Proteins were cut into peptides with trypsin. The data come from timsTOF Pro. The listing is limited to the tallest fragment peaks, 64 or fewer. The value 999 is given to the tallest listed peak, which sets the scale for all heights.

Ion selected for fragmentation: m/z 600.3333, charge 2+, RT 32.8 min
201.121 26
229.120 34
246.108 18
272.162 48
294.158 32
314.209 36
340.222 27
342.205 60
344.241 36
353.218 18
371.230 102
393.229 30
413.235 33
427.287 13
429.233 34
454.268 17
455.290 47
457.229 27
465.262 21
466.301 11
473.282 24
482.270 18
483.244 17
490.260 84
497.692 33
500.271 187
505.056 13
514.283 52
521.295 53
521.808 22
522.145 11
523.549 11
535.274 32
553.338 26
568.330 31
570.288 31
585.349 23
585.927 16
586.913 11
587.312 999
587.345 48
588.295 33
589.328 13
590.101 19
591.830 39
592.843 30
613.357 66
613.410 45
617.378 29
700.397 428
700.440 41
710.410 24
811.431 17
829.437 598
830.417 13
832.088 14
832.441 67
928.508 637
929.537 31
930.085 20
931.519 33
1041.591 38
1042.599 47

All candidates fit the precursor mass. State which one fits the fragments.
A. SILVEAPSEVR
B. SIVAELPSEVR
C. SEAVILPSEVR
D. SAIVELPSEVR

SAIVELPSEVR, labeled D. Per candidate, the matched b and y ions number 8 for A, 10 for B, 7 for C and 13 for D.

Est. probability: 0.99
Ions assigned: int. VE-CO = 201.121, int. VE = 229.120, b3 = 272.162, y5²⁺ = 294.158, b4-H2O = 353.218, b4 = 371.230, y4 = 490.260, b5 = 500.271, y9²⁺ = 521.295, y5-NH3 = 570.288, y5 = 587.312, p-NH3²⁺ = 591.830, b6 = 613.357, y6 = 700.397, b7 = 710.410, y7-H2O = 811.431, y7 = 829.437, y8 = 928.508, y9 = 1041.591, y9+i = 1042.599